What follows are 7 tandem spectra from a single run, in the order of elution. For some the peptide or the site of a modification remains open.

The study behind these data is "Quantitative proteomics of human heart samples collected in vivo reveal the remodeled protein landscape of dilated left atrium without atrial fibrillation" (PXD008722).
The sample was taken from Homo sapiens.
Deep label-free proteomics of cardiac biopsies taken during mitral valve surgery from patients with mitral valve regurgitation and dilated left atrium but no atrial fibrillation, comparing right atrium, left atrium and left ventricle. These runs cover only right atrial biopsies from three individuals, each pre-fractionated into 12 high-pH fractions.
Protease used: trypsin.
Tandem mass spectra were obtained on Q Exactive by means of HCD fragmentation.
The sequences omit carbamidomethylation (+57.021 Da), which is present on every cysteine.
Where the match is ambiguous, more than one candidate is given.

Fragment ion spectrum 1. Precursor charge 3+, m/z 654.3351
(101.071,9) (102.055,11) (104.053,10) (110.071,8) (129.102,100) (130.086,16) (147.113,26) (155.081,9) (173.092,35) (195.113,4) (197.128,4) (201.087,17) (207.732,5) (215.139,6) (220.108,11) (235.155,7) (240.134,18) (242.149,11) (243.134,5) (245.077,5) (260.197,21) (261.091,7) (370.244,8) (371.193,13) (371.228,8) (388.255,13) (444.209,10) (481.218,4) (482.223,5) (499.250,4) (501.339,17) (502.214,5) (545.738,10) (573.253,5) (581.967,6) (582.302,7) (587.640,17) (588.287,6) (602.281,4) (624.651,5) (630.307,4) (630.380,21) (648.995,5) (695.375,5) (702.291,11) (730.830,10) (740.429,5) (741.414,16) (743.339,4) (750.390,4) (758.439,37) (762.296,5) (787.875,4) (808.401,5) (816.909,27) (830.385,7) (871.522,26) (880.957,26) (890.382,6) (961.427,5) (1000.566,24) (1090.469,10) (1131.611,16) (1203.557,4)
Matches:
  DEEKMELQEIQLKEAK, possible, 45%
  DEEKMEIQEIQLKEAK, possible, 45%
Mass alone cannot separate the I and L versions.
Peaks accounted for for the leading candidate: y1-H2O = 129.102; y1 = 147.113; y1-NH3 = 130.086; immonium E = 102.055; immonium M = 104.053; immonium Q = 101.071; b2 = 245.077; b4 = 502.214; b6 = 762.296

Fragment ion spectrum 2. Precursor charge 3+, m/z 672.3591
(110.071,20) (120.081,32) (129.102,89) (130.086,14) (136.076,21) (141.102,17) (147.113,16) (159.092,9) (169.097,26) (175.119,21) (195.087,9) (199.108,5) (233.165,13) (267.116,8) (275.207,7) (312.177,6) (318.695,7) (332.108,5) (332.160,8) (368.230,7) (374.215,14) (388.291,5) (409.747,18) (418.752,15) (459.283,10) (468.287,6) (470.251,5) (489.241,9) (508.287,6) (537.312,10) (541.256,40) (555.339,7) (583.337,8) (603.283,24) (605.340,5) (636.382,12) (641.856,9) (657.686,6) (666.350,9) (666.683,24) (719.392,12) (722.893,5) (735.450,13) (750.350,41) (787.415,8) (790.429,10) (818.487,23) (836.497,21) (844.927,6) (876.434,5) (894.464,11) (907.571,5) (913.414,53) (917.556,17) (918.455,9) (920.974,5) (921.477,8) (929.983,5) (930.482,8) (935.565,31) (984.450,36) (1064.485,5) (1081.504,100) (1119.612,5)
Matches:
  ARVDEYLAWQHTTLRR, probable, 90%
Peaks accounted for: precursor-NH3+++ = 666.683; y1 = 175.119; immonium Y = 136.076; immonium H = 110.071; y14++ = 894.464; precursor-H2O+++ = 666.350; immonium W = 159.092; b15++ isotope = 921.477; y12++ = 787.415; y13++ = 844.927; y11++ = 722.893; b15++ = 920.974

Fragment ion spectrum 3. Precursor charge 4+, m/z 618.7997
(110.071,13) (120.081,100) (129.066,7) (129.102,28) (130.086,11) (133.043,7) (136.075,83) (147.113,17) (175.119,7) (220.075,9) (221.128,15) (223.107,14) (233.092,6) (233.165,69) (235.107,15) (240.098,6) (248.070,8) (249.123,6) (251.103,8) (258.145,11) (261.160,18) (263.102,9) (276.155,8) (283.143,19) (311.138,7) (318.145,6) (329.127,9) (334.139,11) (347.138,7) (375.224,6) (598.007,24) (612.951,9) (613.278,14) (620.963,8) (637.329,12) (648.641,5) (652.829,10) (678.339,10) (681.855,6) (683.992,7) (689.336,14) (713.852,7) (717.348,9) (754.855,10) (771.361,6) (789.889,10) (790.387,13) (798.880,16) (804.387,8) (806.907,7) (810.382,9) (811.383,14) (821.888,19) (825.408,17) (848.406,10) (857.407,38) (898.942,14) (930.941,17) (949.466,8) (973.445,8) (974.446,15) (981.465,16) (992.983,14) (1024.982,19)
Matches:
  LFYSTFATDDRKEGM(ox)TAFVEK, confident, 99%
Peaks accounted for: immonium F = 120.081; immonium Y = 136.075; a2 = 233.165; y15++ = 857.407; y1-H2O = 129.102; y18++ = 1024.982; y14++ = 821.888; int FY-CO = 283.143; b2 = 261.160; y16++ = 930.941; y15-CH4SO++ = 825.408; y1 = 147.113; y17++ = 981.465; int TF-CO = 221.128; int YS-CO = 223.107; y16-CH4SO++ = 898.942; y18-CH4SO++ = 992.983; y14-CH4SO++ isotope = 790.387; y2-H2O = 258.145; y1-NH3 = 130.086; y15-H2O++ = 848.406; y14-CH4SO++ = 789.889; y17-CH4SO++ = 949.466; y16+++ = 620.963; int YS = 251.103; y2 = 276.155; int FY = 311.138; y12++ = 713.852; int YS-H2O = 233.092; int TF = 249.123; y3 = 375.224; y12-CH4SO++ = 681.855; y13++ = 771.361

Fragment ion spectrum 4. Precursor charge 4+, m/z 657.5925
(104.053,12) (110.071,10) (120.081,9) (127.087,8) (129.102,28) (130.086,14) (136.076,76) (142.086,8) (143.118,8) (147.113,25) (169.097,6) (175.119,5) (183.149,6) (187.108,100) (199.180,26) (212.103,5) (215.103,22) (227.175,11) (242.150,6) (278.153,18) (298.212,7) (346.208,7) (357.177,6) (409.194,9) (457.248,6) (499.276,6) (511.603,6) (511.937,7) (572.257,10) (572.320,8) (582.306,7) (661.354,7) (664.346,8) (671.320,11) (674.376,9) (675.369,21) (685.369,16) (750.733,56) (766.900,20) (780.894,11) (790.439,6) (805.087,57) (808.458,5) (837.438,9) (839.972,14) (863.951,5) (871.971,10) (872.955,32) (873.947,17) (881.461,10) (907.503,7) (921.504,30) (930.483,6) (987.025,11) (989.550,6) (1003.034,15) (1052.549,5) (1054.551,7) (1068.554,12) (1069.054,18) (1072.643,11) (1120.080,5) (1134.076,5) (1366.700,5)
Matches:
  DVYPEPPRRTPVQPNPIVYMMK, probable, 90%
Peaks accounted for: a2 = 187.108; immonium Y = 136.076; y20+++ = 805.087; y19+++ = 750.733; y1-H2O = 129.102; y1 = 147.113; b2 = 215.103; y17+++ = 675.369; y2 = 278.153; y18-NH3++ isotope = 1069.054; b15++ = 873.947; y1-NH3 = 130.086; immonium M = 104.053; y18-NH3++ = 1068.554; y5 = 671.320; y7 = 881.461; y4 = 572.257; y14++ = 837.438; y3 = 409.194; int PN = 212.103

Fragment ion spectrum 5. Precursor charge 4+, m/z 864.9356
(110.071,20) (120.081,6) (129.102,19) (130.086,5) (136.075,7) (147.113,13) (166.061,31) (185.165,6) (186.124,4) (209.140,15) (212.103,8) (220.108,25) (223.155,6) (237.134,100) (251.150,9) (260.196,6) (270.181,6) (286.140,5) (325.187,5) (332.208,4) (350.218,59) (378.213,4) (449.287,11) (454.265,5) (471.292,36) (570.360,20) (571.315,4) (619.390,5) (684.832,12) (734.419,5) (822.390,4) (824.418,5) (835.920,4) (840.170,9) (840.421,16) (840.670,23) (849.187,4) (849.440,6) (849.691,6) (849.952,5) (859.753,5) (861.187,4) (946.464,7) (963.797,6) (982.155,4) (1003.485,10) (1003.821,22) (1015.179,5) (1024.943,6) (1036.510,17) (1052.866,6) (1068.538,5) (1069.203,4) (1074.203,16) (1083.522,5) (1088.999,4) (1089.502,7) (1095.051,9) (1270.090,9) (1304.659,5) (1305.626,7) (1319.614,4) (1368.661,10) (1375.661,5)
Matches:
  VHLVGIDIFTGKKYEDICPSTHNM(ox)DVPNIK, confident, 99%
Peaks accounted for: b2 = 237.134; b3 = 350.218; y4 = 471.292; y29++++ 2nd isotope = 840.670; y26+++ isotope = 1003.821; immonium H = 110.071; y5 = 570.360; y1-H2O = 129.102; y27+++ = 1036.510; y28+++ = 1074.203; y29++++ isotope = 840.421; a2 = 209.140; y1 = 147.113; y12++ = 684.832; b4 = 449.287; y26+++ = 1003.485; y12 = 1368.661; y29++++ = 840.170; int HL = 251.150; int PN = 212.103; y8 = 946.464; immonium Y = 136.075; y18++ isotope = 1089.502; y22++ = 1305.626; y2 = 260.196; immonium F = 120.081; int LVG = 270.181; int HL-CO = 223.155; y1-NH3 = 130.086; y4-NH3 = 454.265; y9 = 1083.522; int PNI = 325.187; y12-CH4SO = 1304.659; b7 = 734.419; b6 = 619.390; int GID = 286.140; int GK = 186.124; b3-H2O = 332.208; y18++ = 1088.999

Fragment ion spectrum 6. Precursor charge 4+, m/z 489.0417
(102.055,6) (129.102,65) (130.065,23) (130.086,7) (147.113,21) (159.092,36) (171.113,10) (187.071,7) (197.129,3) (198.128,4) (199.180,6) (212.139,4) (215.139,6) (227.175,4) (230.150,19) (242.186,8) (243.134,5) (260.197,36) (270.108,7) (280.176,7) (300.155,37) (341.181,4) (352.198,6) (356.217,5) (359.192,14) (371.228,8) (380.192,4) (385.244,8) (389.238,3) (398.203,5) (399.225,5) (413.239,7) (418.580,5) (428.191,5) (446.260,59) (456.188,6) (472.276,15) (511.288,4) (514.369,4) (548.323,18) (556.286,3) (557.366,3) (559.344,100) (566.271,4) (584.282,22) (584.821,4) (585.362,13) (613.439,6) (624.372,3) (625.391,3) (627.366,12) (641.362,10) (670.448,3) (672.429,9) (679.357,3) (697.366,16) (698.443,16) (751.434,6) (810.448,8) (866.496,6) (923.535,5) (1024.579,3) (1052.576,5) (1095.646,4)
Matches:
  TKEILLKGPDWILGEIK, confident, 99%
Peaks accounted for: y5 = 559.344; y1-H2O = 129.102; y4 = 446.260; int LGE = 300.155; immonium W = 159.092; y2 = 260.197; y1 = 147.113; b2 = 230.150; b10++ = 548.323; b6 = 698.443; b4 = 472.276; b3 = 359.192; b5 = 585.362; int LG = 171.113; b11++ = 641.362; y6 = 672.429; y2-H2O = 242.186; y3-H2O = 371.228; int GPD = 270.108; y1-NH3 = 130.086; y5++ = 280.176; int ILGE = 413.239; int GE = 187.071; int EI-CO = 215.139; int IL-CO = 199.180; immonium E = 102.055; int GPDW = 456.188; int KGPD = 398.203; int EI = 243.134; int EIL = 356.217; y9-H2O = 1052.576; b3-H2O = 341.181; int IL = 227.175; b2-H2O = 212.139; b10 = 1095.646; a5 = 557.366; y3 = 389.238; a6 = 670.448

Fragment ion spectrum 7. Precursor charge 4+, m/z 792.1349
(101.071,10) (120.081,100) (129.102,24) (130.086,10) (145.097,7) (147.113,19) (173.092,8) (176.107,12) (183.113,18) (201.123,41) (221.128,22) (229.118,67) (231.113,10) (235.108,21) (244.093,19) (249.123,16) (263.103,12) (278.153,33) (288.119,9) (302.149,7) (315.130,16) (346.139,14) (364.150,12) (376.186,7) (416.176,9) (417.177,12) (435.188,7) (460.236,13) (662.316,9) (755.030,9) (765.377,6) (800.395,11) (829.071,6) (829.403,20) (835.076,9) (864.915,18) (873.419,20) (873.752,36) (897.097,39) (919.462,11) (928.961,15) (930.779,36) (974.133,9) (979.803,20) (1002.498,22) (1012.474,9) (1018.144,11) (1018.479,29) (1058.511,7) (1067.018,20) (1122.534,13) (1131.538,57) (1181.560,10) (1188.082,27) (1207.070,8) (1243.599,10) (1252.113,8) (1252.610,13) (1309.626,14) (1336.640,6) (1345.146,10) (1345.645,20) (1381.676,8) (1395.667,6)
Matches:
  IDFTADQIEEFKEAFSLFDRTPTGEMK, confident, 99%
Peaks accounted for: immonium F = 120.081; b2 = 229.118; y19++ = 1131.538; a2 = 201.123; y23+++ = 897.097; y22+++ isotope = 873.752; y24+++ = 930.779; y2 = 278.153; y26+++ isotope = 1018.479; y20++ = 1188.082; y1-H2O = 129.102; y17++ = 1002.498; int FT-CO = 221.128; int FS = 235.108; y18++ = 1067.018; y25+++ = 979.803; y22+++ = 873.419; y23++ isotope = 1345.645; y1 = 147.113; int DQ = 244.093; y15++ = 864.915; int FT = 249.123; int ADQ = 315.130; y16++ = 928.961; int DFT-H2O = 346.139; y22++ = 1309.626; b21++ = 1252.610; y19-H2O++ = 1122.534; y8++ = 460.236; int DFT = 364.150; int DF = 263.103; y8 = 919.462; y14++ = 800.395; y26+++ = 1018.144; int FT-H2O = 231.113; y23++ = 1345.146; y10 = 1181.560; y1-NH3 = 130.086; b21-H2O++ = 1243.599; immonium Q = 101.071; y6 = 662.316; y21+++ = 835.076; int TADQ = 416.176; int TAD = 288.119; y12 = 1381.676; int TA = 173.092; y21++ = 1252.113; b3 = 376.186; int DFTA = 435.188; int TA-CO = 145.097; y18-NH3++ = 1058.511; y23-NH3++ = 1336.640; y24++ = 1395.667